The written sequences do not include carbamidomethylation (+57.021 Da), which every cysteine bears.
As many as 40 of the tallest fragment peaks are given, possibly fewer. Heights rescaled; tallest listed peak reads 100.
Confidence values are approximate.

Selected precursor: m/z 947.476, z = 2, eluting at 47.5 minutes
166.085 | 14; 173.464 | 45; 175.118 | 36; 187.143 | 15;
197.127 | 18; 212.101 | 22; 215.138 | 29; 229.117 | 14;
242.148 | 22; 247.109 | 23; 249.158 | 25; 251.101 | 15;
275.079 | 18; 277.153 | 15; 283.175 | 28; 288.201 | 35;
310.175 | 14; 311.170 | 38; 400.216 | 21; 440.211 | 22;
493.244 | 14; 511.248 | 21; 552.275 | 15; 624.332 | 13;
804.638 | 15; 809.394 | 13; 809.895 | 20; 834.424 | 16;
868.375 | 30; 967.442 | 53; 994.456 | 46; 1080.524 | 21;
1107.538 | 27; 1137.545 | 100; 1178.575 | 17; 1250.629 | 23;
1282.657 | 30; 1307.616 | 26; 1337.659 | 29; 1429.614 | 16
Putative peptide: IYPGGVEAICSGTAITER
Match confidence: strong
Mods: only the fixed ones
Calculated mass: 1892.9302 Da
Bond coverage: 7 of 17
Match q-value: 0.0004
Neutral mass: 1892.937 Da
Assigned peaks: 175.12 = y1, 212.10 = PGG internal, 249.16 = a2, 277.15 = b2, 311.17 = PGGV internal, 440.21 = PGGVE internal, 511.25 = PGGVEA internal, 809.39 = y16++, 809.90 = y16++ iso1, 834.42 = y8, 994.46 = y9, 1107.54 = y10, 1178.58 = y11, 1307.62 = y12

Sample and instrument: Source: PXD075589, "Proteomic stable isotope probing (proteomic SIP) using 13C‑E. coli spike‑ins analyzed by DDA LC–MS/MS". Conditions of this sample: organism: mouse gut microbiome with Escherichia coli spike-in; material: feces peptides spiked with E. coli peptides; treatment: 13C-labeled E. coli peptide spike-in; dose: 50 atom% 13C. The peptides come from proteins digested with trypsin. The spectra come from Orbitrap Fusion, and fragmentation was by HCD.